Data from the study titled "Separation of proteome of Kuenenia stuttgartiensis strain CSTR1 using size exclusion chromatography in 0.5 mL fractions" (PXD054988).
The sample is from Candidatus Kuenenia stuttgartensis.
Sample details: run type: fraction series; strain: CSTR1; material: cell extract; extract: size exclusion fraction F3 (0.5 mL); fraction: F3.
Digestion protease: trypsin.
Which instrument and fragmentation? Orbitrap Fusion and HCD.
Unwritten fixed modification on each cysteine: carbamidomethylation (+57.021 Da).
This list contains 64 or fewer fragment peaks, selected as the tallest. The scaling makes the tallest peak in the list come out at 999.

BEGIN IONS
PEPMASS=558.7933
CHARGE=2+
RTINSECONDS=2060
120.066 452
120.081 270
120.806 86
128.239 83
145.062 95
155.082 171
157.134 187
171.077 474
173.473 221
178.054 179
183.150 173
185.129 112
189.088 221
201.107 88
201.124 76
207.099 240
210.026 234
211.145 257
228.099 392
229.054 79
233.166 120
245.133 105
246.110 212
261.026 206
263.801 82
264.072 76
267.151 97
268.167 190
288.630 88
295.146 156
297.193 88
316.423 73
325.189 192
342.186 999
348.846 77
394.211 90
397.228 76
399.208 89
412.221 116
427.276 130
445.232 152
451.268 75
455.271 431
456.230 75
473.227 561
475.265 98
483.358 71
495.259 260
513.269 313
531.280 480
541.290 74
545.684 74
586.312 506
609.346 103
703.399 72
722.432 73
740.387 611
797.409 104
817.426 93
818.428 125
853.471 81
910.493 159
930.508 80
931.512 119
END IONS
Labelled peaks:
120.066	y1+ +T
207.099	y2+ +S
531.280	y6+
342.186	b3+ +MPI
473.227	b4+ +M
586.312	b5+ +I
740.387	b7+ +PG
853.471	b8+ +L
910.493	b9+ +G
189.088	y2-H2O+
246.110	y3-H2O+
513.269	y6-H2O+
201.107	a2+
445.232	a4+
145.062	GS internal
155.082	PG internal
183.150	PI-CO internal
211.145	PI internal
245.133	IM internal
268.167	IPG internal
325.189	PGLG internal
399.208	MIPG internal
412.221	PGLGS internal
455.271	PIMI internal
609.346	PIMIPG internal
Best match: MPIMIPGLGST 99%
Modifications: none; Formula: C49H85N11O14S2; Calculated mass: 1115.5719 Da; Precursor mass error: +0.1 ppm; Explained intensity: 58%; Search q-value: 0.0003; Protein match: Glutamate synthase (NADPH) large chain (KsCSTR_24380, Q1Q3W5); Residues: 116-126; Organism: Kuenenia stuttgartiensis; Observed mass: 1115.572 Da